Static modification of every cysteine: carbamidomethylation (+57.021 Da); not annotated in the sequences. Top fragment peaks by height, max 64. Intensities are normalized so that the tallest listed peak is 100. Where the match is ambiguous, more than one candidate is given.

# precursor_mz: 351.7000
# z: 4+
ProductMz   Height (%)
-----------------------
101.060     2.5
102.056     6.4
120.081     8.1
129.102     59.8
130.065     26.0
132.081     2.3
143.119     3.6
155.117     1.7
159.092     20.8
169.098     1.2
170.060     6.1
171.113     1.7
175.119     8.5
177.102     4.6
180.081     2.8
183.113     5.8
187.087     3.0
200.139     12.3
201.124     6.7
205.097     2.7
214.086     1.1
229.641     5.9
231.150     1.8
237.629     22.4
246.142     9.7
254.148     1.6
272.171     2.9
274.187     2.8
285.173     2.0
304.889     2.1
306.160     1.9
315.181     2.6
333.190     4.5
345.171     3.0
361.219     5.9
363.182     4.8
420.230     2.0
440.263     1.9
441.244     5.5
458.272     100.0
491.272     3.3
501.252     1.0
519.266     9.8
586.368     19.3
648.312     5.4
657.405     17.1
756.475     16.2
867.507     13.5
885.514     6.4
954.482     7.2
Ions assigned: y1+ +R (175.119); y2+ +V (274.187); y3+ +S (361.219); y4+ +P (458.272); y4++ (229.641); y5+ +K (586.368); y6+ +A (657.405); y7+ +V (756.475); y8+ +E (885.514); b3+ +KGF (333.190); b4+ +W (519.266); b5+ +E (648.312); y4-H2O+ (440.263); y4-NH3+ (441.244); y5-NH3++ (285.173); y8-H2O+ (867.507); b2-NH3+ (169.098); b3-H2O+ (315.181); internal VA-CO (143.119); internal VA (171.113); internal GF-CO (177.102); internal AK (200.139); internal GF (205.097); Imm-E (102.056); Imm-F (120.081); Imm-W (159.092)
What it could be:
  KGFWEVAKPSVR, 0.99
Molecular formula: C66H102N18O16 | Precursor mass error: -0.9 ppm | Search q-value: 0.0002 | Protein match: Peptide transporter PTR2 (SMACR_07567, A0A8S8ZVS7) | Location: 328-339 | Organism: Sordaria macrospora

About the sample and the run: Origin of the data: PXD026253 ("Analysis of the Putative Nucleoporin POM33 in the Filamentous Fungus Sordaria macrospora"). The origin of the sample is Sordaria macrospora. Mycelium grown 3 d in liquid BMM; anti-TagRFP-T immunoprecipitation on Protein G Dynabeads; SDS-PAGE, lanes cut into 4 pieces, tryptic in-gel digestion, C18 StageTips; nanoLC C18 94 min gradient, Q Exactive HF, top10 HCD DDA; MaxQuant LFQ. Conditions of this sample: material: mycelium; medium: biomalt maize medium (BMM), liquid; time: 3 days growth; extract: anti-TagRFP-T pulldown, in-gel tryptic digest. Protease for the digest: trypsin. Tandem mass spectra were obtained on Q Exactive HF. Where isotope peaks gave a fragment's charge, it was converted to its singly charged m/z.